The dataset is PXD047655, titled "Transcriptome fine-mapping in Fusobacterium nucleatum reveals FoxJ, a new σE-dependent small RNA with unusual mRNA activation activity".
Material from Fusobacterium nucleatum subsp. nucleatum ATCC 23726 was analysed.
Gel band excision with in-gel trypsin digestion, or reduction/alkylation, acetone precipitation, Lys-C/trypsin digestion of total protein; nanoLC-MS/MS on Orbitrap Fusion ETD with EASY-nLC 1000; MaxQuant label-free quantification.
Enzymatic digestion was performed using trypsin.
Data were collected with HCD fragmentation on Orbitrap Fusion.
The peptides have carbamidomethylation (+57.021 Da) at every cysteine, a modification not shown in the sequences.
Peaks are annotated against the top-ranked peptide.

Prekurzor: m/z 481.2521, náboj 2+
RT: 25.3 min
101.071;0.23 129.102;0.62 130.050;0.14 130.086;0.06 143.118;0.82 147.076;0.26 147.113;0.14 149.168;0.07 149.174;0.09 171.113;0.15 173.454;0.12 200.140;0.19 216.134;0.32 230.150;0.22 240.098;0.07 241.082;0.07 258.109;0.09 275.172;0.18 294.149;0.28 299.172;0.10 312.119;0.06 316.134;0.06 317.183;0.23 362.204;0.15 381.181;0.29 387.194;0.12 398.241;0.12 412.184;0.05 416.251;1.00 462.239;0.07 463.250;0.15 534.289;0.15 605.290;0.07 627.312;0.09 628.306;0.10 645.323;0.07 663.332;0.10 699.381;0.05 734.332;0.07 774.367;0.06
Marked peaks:
147.076 y1 +Q
275.172 y2 +K
362.204 y3 +S
463.250 y4 +T
534.289 y5 +A
663.332 y6 +E
171.113 b2 +GI
299.172 b3 +Q
130.050 y1-NH3
645.323 y6-H2O
774.367 y7-NH3
387.194 y7-H2O 2+
143.118 a2
317.183 internal TSK
101.071 Imm-Q
Candidate: GIQEATSKQ 99%
Formula: C39H68N12O16
Mass error: +2.1 ppm
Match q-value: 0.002
Species: Fusobacterium nucleatum